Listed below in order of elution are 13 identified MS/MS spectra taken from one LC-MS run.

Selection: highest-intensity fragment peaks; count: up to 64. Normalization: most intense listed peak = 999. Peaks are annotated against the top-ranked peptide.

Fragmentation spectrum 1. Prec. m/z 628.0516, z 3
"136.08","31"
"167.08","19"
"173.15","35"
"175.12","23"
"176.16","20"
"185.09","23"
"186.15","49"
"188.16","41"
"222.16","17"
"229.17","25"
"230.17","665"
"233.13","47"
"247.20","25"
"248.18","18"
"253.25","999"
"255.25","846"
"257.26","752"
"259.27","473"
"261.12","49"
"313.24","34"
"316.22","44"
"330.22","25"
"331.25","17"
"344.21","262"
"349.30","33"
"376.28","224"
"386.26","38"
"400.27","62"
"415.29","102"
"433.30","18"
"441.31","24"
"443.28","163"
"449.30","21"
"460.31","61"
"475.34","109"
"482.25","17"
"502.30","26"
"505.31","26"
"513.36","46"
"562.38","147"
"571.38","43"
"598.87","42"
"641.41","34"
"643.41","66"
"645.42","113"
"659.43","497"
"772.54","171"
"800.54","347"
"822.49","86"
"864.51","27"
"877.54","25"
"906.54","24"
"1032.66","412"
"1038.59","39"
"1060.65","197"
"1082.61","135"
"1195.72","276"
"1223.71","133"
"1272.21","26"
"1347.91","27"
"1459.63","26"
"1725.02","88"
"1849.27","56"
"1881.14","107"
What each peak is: 376.28: y1, 475.34: y2, 562.38: y3, 659.43: y4, 330.22: y4++, 822.49: y5, 1082.61: y7, 344.21: b1, 443.28: b2, 800.54: b3, 449.30: b4++, 1060.65: b5, 1223.71: b6, 316.22: a1, 415.29: a2, 772.54: a3, 1032.66: a5, 1195.72: a6, 136.08: immonium Y, 230.17: cleaved tag
Candidate sequences:
1. [TMT6plex]-NVK[TMT6plex]PYYPSVK[TMT6plex], secure, 99%
Monoisotopic mass: 1881.1333 Da
Taxon: Pisum sativum

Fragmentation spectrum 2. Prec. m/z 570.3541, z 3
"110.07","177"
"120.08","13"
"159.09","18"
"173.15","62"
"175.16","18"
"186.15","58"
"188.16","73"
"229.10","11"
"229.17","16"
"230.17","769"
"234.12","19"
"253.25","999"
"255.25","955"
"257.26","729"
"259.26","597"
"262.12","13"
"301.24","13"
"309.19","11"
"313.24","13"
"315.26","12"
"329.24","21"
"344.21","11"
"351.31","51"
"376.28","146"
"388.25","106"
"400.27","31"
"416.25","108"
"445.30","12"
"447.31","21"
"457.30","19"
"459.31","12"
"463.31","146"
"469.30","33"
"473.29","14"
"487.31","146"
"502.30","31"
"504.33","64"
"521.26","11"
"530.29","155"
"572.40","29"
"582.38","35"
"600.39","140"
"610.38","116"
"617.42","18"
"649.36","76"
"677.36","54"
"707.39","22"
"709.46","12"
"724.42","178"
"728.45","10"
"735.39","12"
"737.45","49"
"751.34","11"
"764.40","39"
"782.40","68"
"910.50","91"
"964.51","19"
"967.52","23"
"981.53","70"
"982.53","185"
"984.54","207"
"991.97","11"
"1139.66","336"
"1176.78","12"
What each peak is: 376.28: y1, 447.31: y2, 504.33: y3, 617.42: y4, 329.24: b1, 400.27: b2, 487.31: b3, 600.39: b4, 737.45: b5, 728.45: y5-NH3, 469.30: b3-H2O, 582.38: b4-H2O, 301.24: a1, 459.31: a3, 572.40: a4, 709.46: a5, 110.07: immonium H, 230.17: cleaved tag
Candidate sequences:
1. [TMT6plex]-VASLHLNQLGAK[TMT6plex], probable, 90%
Monoisotopic mass: 1708.0401 Da
Taxon: Pisum sativum

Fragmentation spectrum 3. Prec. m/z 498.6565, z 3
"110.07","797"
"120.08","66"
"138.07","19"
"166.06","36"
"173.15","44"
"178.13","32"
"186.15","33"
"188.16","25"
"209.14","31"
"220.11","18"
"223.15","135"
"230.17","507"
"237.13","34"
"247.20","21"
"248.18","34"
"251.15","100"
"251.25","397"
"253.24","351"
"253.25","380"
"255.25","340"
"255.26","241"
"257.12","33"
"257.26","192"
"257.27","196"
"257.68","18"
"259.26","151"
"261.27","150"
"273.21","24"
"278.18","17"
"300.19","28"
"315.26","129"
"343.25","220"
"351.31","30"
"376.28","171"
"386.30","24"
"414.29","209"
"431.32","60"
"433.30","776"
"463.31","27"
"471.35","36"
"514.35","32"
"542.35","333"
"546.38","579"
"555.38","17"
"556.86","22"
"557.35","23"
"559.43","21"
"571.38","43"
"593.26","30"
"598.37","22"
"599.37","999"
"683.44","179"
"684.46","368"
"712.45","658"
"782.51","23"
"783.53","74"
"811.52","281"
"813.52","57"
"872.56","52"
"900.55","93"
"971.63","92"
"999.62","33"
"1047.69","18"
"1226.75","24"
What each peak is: 376.28: y1, 433.30: y2, 546.38: y3, 683.44: y4, 782.51: y5, 343.25: b1, 414.29: b2, 542.35: b3, 599.37: b4, 712.45: b5, 811.52: b6, 315.26: a1, 386.30: a2, 514.35: a3, 571.38: a4, 684.46: a5, 783.53: a6, 209.14: int(VH-CO), 223.15: int(HL-CO), 237.13: int(VH), 251.15: int(HL), 257.12: int(AQG), 110.07: immonium H, 230.17: cleaved tag
Candidate sequences:
1. [TMT6plex]-IAQGLVHLGK[TMT6plex], secure, 99%
Monoisotopic mass: 1492.9495 Da
Taxon: Pisum sativum

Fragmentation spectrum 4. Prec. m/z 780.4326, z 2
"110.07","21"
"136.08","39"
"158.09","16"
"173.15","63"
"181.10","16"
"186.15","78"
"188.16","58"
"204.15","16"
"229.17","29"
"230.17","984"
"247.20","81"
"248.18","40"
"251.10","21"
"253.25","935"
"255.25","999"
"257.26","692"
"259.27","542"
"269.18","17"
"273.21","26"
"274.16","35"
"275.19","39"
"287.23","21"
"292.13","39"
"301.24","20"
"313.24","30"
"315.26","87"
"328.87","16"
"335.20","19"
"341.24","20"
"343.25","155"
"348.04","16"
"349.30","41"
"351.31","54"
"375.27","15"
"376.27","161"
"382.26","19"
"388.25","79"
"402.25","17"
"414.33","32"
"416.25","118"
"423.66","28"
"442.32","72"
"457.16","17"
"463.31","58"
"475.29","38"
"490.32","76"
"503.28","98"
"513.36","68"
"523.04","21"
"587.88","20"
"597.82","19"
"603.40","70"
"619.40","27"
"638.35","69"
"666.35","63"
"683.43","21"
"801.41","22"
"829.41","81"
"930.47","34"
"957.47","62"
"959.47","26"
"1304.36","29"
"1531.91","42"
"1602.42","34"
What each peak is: 376.27: y1, 490.32: y2, 603.40: y3, 416.25: b1, 503.28: b2, 666.35: b3, 829.41: b4, 957.47: b5, 388.25: a1, 475.29: a2, 638.35: a3, 801.41: a4, 136.08: immonium Y, 230.17: cleaved tag
Candidate sequences:
1. [TMT6plex]-WSYYQINK[TMT6plex], probable, 90%
Monoisotopic mass: 1558.8550 Da
Taxon: Pisum sativum

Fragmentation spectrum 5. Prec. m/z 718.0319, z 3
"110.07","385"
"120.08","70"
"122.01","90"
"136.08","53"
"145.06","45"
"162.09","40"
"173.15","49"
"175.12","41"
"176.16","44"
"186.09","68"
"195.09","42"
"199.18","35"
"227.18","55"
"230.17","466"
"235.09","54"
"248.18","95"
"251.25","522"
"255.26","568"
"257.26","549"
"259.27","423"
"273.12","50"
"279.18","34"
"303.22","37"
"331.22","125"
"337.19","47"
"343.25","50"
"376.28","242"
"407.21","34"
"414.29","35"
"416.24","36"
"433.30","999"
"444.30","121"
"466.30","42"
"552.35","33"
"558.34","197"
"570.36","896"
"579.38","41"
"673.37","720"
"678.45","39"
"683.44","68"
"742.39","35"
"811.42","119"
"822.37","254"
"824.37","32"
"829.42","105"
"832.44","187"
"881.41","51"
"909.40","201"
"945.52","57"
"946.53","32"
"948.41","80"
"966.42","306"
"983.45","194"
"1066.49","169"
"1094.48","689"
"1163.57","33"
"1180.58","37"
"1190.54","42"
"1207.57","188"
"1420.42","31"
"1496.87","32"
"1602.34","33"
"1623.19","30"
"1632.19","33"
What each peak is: 376.28: y1, 433.30: y2, 570.36: y3, 683.44: y4, 832.44: y5, 945.52: y6, 331.22: b1, 444.30: b2, 558.34: b3, 673.37: b4, 822.37: b5, 909.40: b6, 966.42: b7, 1094.48: b8, 1207.57: b9, 552.35: y3-H2O, 948.41: b7-H2O, 1190.54: b9-NH3, 303.22: a1, 881.41: a6, 1066.49: a8, 145.06: int(SG), 186.09: int(GQ), 195.09: int(HG), 199.18: int(LI-CO), 227.18: int(LI), 273.12: int(SGQ), 110.07: immonium H, 230.17: cleaved tag
Candidate sequences:
1. [+229.1629]-TLNDC[+45.9877]SGQLIC[+45.9877]IHGK[+229.1629], probable, 90%
Taxon: Pisum sativum

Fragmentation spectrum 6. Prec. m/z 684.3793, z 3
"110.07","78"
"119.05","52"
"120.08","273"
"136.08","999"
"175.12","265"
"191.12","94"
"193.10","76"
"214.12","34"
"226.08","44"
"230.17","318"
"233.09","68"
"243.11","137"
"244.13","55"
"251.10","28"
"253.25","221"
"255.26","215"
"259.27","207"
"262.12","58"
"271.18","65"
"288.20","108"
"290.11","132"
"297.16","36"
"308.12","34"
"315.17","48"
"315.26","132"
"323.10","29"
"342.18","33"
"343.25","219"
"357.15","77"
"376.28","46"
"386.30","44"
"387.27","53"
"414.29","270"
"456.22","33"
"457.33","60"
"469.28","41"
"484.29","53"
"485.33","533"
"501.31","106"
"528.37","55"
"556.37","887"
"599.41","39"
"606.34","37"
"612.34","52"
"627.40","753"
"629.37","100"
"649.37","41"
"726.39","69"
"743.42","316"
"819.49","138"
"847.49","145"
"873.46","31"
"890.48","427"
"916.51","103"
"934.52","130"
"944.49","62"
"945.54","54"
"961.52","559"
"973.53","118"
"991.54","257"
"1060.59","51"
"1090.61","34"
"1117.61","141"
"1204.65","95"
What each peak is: 175.12: y1, 288.20: y2, 387.27: y3, 501.31: y4, 629.37: y5, 743.42: y6, 890.48: y7, 961.52: y8, 1060.59: y9, 1117.61: y10, 1204.65: y11, 343.25: b1, 414.29: b2, 485.33: b3, 556.37: b4, 627.40: b5, 847.49: b7, 934.52: b8, 991.54: b9, 1090.61: b10, 271.18: y2-NH3, 484.29: y4-NH3, 612.34: y5-NH3, 726.39: y6-NH3, 873.46: y7-NH3, 944.49: y8-NH3, 916.51: b8-H2O, 973.53: b9-H2O, 315.26: a1, 386.30: a2, 457.33: a3, 528.37: a4, 599.41: a5, 819.49: a7, 214.12: int(NV), 233.09: int(YS-H2O), 243.11: int(NQ), 244.13: int(SGV), 251.10: int(YS), 262.12: int(FN), 290.11: int(GYS-H2O), 308.12: int(GYS), 315.17: int(SGVA), 342.18: int(QNV), 357.15: int(NQN), 456.22: int(NQNV), 120.08: immonium F, 136.08: immonium Y, 230.17: cleaved tag
Candidate sequences:
1. [TMT6plex]-IAAAAGYSGVAFNQNVLR, secure, 99%
Monoisotopic mass: 2050.1163 Da
Taxon: Pisum sativum

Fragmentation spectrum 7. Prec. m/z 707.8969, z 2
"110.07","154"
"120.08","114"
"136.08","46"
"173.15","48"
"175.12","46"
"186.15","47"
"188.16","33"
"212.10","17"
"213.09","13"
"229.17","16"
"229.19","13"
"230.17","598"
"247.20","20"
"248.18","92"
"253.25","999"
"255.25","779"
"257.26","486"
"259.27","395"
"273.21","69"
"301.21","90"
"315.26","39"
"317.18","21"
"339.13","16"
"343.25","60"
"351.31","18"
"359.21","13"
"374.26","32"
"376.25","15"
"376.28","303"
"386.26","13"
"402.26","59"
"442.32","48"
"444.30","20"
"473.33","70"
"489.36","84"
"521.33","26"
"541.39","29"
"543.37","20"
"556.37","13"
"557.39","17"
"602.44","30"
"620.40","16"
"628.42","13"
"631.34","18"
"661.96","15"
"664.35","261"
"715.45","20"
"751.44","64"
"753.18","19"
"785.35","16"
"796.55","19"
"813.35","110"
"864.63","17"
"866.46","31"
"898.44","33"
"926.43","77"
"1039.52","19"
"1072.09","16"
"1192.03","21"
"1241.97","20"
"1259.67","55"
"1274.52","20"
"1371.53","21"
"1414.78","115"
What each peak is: 376.28: y1, 489.36: y2, 602.44: y3, 751.44: y4, 866.46: y5, 301.21: b1, 402.26: b2, 664.35: b4, 813.35: b5, 926.43: b6, 1039.52: b7, 273.21: a1, 374.26: a2, 521.33: a3, 785.35: a5, 898.44: a6, 1414.78: parent, 120.08: immonium F, 230.17: cleaved tag
Candidate sequences:
1. [+229.1629]-ATFDC[+45.9877]LLK[+229.1629], probable, 90%

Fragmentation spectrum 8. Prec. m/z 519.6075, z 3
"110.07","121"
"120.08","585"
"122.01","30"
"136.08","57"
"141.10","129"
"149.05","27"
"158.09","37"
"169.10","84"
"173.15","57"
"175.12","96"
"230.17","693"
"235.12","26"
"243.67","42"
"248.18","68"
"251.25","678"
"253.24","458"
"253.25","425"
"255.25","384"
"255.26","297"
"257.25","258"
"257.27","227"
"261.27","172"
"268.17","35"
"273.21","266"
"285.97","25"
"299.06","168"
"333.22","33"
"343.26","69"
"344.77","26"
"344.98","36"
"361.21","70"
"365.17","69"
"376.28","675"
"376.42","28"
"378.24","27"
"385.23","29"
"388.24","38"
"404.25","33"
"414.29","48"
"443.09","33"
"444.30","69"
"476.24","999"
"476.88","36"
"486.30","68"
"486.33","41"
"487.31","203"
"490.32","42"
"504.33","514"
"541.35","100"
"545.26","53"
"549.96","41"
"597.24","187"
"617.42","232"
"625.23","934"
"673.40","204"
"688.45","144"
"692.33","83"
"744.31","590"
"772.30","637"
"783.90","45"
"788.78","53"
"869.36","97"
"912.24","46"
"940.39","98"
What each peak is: 376.28: y1, 504.33: y2, 617.42: y3, 688.45: y4, 361.21: b1, 476.24: b2, 625.23: b3, 772.30: b4, 869.36: b5, 940.39: b6, 486.33: y2-H2O, 487.31: y2-NH3, 333.22: a1, 597.24: a3, 744.31: a4, 141.10: int(PA-CO), 169.10: int(PA), 120.08: immonium F, 230.17: cleaved tag
Candidate sequences:
1. [+229.1629]-MDC[+45.9877]FPALQK[+229.1629], probable, 90%
Taxon: Pisum sativum

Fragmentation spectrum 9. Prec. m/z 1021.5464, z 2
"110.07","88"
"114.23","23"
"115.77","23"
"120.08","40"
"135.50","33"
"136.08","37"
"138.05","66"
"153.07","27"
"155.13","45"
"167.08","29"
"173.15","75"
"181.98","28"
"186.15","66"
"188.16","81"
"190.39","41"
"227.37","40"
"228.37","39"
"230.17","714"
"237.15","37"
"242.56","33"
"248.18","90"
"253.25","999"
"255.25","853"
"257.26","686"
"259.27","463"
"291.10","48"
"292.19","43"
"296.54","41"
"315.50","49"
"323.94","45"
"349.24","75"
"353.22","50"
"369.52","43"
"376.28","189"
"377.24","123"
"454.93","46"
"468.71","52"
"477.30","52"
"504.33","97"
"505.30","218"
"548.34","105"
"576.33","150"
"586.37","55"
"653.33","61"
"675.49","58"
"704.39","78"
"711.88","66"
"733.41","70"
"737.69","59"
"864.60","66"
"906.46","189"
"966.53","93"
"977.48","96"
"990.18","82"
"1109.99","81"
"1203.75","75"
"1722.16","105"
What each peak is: 376.28: y1, 504.33: y3, 653.33: y4, 966.53: y7, 377.24: b1, 505.30: b2, 576.33: b3, 704.39: b4, 906.46: b6, 977.48: b7, 349.24: a1, 477.30: a2, 548.34: a3, 120.08: immonium F, 230.17: cleaved tag
Candidate sequences:
1. [+229.1629]-FQAQSDAVSLIC[+45.9877]GAK[+229.1629], probable, 90%
Taxon: Pisum sativum

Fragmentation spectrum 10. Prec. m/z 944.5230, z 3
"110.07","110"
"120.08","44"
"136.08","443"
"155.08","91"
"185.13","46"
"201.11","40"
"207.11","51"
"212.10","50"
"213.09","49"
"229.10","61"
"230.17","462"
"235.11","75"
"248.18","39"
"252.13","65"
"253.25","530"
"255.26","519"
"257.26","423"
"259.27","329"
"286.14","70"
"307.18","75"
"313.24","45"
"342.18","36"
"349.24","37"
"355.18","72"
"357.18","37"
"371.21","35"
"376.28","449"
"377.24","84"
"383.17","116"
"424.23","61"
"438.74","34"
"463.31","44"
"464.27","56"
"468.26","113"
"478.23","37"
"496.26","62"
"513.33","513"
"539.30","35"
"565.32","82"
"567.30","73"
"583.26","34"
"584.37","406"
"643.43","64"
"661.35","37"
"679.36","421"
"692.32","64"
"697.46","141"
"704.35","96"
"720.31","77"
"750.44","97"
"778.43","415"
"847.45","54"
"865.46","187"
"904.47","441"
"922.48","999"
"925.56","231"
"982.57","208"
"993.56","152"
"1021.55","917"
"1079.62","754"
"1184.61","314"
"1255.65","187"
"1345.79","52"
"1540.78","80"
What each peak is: 376.28: y1, 513.33: y2, 584.37: y3, 697.46: y4, 925.56: y6, 982.57: y7, 1079.62: y8, 377.24: b1, 464.27: b2, 565.32: b3, 679.36: b4, 778.43: b5, 865.46: b6, 922.48: b7, 1021.55: b8, 1184.61: b9, 1255.65: b10, 1540.78: b13, 661.35: b4-H2O, 847.45: b6-H2O, 904.47: b7-H2O, 349.24: a1, 750.44: a5, 993.56: a8, 155.08: int(PG), 185.13: int(AI), 201.11: int(PM-CO), 207.11: int(YA-CO), 229.10: int(PM), 235.11: int(YA), 252.13: int(PGP), 286.14: int(IGD), 342.18: int(PML), 357.18: int(AIGD), 383.17: int(PGPM), 496.26: int(PGPML), 567.30: int(PGPMLA), 110.07: immonium H, 120.08: immonium F, 136.08: immonium Y, 230.17: cleaved tag
Candidate sequences:
1. [TMT6plex]-FSTNVSGVYAIGDVIPGPMLAHK[TMT6plex], secure, 99%
Monoisotopic mass: 2830.5457 Da
Taxon: Pisum sativum

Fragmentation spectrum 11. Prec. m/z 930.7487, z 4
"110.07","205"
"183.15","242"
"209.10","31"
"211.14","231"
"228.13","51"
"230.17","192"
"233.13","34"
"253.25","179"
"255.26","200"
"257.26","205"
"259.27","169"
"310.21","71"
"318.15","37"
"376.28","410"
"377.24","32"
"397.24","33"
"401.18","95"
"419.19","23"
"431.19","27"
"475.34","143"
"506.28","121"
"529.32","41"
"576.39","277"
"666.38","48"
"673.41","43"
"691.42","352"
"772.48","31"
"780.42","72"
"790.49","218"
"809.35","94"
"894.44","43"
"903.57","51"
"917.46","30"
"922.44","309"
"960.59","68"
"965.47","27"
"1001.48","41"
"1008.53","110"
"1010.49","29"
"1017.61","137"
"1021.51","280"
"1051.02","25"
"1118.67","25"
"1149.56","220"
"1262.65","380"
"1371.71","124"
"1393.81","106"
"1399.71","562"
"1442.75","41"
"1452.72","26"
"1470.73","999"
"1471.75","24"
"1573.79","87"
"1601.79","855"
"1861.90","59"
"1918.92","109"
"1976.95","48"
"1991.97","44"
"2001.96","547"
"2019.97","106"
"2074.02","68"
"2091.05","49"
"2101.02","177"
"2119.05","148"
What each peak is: 376.28: y1, 475.34: y2, 576.39: y3, 691.42: y4, 790.49: y5, 903.57: y6, 960.59: y7, 1017.61: y8, 1118.67: y9, 377.24: b1, 506.28: b2, 809.35: b5, 922.44: b6, 1021.51: b7, 1149.56: b8, 1262.65: b9, 1399.71: b10, 1470.73: b11, 1601.79: b12, 1861.90: b14, 1918.92: b15, 2019.97: b16, 1010.49: b16++, 2119.05: b17, 673.41: y4-H2O, 772.48: y5-H2O, 1452.72: b11-H2O, 2001.96: b16-H2O, 1001.48: b16-H2O++, 2101.02: b17-H2O, 1051.02: b17-H2O++, 894.44: a6, 1371.71: a10, 1442.75: a11, 1573.79: a12, 1991.97: a16, 2091.05: a17, 183.15: int(PI-CO), 209.10: int(HA), 211.14: int(PI), 228.13: int(VQ), 310.21: int(VPI), 318.15: int(PYG), 397.24: int(PIVS), 419.19: int(PYGT), 110.07: immonium H, 230.17: cleaved tag
Candidate sequences:
1. [+229.1629]-FEPC[+45.9877]GLVQLHAMPYGTVPIVSSTGGLVDTVK[+229.1629], probable, 90%

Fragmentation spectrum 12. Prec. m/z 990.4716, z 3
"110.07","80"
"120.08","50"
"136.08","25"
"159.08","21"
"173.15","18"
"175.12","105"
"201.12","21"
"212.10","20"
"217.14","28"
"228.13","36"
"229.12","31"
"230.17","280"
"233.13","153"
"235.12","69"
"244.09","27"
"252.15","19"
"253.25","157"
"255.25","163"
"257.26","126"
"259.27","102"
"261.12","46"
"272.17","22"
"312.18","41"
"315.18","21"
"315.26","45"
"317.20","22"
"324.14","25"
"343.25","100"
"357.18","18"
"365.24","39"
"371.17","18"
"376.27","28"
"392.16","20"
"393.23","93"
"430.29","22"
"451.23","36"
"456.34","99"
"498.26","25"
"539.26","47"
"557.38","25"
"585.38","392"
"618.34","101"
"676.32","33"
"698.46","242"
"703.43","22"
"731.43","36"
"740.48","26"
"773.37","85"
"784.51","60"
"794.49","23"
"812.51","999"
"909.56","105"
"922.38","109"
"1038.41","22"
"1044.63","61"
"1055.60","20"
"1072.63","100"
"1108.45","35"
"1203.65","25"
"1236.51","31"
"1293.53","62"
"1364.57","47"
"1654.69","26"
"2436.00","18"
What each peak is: 175.12: y1, 312.18: y2, 498.26: y3, 922.38: y6, 1108.45: y8, 1236.51: y10, 1293.53: y11, 1364.57: y12, 343.25: b1, 456.34: b2, 585.38: b3, 698.46: b4, 812.51: b5, 909.56: b6, 1072.63: b7, 1203.65: b8, 1055.60: b7-NH3, 315.26: a1, 557.38: a3, 784.51: a5, 1044.63: a7, 212.10: int(NP), 228.13: int(IN), 233.13: int(PY-CO), 261.12: int(PY), 324.14: int(WH), 357.18: int(EIN), 392.16: int(PYM), 110.07: immonium H, 120.08: immonium F, 136.08: immonium Y, 230.17: cleaved tag
Candidate sequences:
1. [+229.1629]-IIEINPYMLGTMAGGAADC[+45.9877]QFWHR, probable, 90%
Taxon: Pisum sativum

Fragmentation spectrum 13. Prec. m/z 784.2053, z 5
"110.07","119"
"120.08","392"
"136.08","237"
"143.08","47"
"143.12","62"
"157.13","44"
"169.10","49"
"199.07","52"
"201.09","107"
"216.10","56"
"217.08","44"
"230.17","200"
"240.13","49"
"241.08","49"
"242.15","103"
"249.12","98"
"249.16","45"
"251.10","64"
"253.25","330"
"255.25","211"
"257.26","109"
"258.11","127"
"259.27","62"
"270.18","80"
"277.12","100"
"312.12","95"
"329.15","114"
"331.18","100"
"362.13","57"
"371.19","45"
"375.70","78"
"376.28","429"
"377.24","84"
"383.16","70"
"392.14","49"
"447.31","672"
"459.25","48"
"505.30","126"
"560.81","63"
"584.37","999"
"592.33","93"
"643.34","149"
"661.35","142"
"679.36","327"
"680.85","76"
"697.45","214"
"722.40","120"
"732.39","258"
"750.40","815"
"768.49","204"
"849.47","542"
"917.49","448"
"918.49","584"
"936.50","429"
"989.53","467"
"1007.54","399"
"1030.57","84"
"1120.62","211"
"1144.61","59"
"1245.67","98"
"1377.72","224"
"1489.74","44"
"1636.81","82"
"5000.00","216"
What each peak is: 376.28: y1, 447.31: y2, 584.37: y3, 697.45: y4, 768.49: y5, 917.49: y6, 459.25: y6++, 1030.57: y7, 1144.61: y8, 1245.67: y9, 680.85: y10++, 1489.74: y11, 1636.81: y12, 377.24: b1, 505.30: b2, 592.33: b3, 679.36: b4, 750.40: b5, 849.47: b6, 936.50: b7, 1007.54: b8, 1120.62: b9, 1377.72: b11, 661.35: b4-H2O, 732.39: b5-H2O, 918.49: b7-H2O, 989.53: b8-H2O, 722.40: a5, 143.08: int(AA), 199.07: int(ES-H2O), 201.09: int(EA), 216.10: int(QS), 217.08: int(ES), 242.15: int(LQ), 249.12: int(FE-CO), 251.10: int(SY), 258.11: int(QE), 270.18: int(LVG), 277.12: int(FE), 329.15: int(QEA), 371.19: int(LQE), 392.14: int(FED), 110.07: immonium H, 120.08: immonium F, 136.08: immonium Y, 230.17: cleaved tag
Candidate sequences:
1. [+229.1629]-FQSSAVSALQEAAESYLVGLFEDTNLC[+45.9877]AIHAK[+229.1629], probable, 90%
Taxon: Pisum sativum

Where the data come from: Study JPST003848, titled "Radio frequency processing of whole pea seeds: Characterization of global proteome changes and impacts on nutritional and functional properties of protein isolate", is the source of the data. The biological source of the sample is Lathyrus oleraceus subsp. oleraceus. Experimental condition: material: seed protein isolate. Protease for the digest: trypsin. Instrument | Q Exactive.